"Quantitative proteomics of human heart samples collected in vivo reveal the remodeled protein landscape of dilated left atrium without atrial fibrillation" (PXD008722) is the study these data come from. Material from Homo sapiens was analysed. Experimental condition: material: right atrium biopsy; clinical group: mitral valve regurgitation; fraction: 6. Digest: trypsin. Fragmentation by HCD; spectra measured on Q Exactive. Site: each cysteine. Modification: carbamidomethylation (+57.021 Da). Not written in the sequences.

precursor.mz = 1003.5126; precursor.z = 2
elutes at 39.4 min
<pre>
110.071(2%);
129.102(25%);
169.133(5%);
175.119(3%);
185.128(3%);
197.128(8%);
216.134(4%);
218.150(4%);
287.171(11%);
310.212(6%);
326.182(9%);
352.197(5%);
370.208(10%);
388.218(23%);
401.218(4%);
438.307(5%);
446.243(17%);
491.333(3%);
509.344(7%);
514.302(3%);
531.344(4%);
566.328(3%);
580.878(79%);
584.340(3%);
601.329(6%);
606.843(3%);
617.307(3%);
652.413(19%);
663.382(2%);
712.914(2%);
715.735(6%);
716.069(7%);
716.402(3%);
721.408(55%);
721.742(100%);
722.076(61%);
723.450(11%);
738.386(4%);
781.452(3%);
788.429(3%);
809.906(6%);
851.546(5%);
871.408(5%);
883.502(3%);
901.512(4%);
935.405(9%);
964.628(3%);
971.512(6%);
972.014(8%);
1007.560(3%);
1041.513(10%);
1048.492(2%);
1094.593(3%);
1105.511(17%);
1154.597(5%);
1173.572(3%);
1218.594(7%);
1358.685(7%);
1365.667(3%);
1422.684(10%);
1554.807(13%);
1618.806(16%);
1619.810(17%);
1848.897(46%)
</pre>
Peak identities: [(218.150, "y2 +AK"), (446.243, "y4 +PM"), (617.307, "y6 +GN"), (935.405, "y9 +GNM[+15.9949]"), (1048.492, "y10 +L"), (1105.511, "y11 +G"), (1218.594, "y12 +I"), (1365.667, "y13 +F"), (1422.684, "y14 +G"), (1618.806, "y16 +PV"), (809.906, "y16++"), (287.171, "b3 +ASK"), (388.218, "b4 +T"), (584.340, "b6 +PV"), (788.429, "b8 +GF"), (901.512, "b9 +I"), (129.102, "y1-H2O"), (871.408, "y9-CH4SO"), (1041.513, "y11-CH4SO"), (1154.597, "y12-CH4SO"), (1358.685, "y14-CH4SO"), (1554.807, "y16-CH4SO"), (370.208, "b4-H2O"), (566.328, "b6-H2O"), (883.502, "b9-H2O"), (971.512, "parent-CH4SO++"), (401.218, "int(PVGF)"), (514.302, "int(PVGFI)"), (972.014, "parent-CH4SO++ 13C"), (1619.810, "y16 13C")]
Call: ASKTPVGFIGLGNM[+15.9949]GNPMAK (confident, 99%)
Formula: C87H144N24O26S2
Mass error: -0.9 ppm
Matched intensity: 34%
Bonds covered: 11 of 19
Order taken from the database: A1-K3, P5-V6, G12-M14, G15-N16, P17-M18, A19-K20